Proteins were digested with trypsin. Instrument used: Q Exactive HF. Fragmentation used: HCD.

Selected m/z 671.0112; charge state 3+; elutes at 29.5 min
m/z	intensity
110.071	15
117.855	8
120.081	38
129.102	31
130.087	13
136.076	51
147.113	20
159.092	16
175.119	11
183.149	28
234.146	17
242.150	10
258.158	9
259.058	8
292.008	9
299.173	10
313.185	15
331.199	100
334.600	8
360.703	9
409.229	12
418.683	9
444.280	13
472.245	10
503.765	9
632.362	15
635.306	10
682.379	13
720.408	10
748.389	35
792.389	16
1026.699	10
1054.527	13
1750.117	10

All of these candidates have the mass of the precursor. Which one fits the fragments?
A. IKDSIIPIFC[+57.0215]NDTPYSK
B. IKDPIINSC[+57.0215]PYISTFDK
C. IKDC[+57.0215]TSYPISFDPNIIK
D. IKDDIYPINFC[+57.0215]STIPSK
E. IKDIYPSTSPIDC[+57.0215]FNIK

Candidate D.

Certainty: very strong
Marked peaks:
- y1, 147.113
- y2, 234.146
- y3, 331.199
- y4, 444.280
- y6, 632.362
- y7, 792.389
- b4, 472.245
- b6, 748.389
- y1-18, 129.102
- y1-17, 130.087
- y3-18, 313.185
- imm. F, 120.081
- imm. Y, 136.076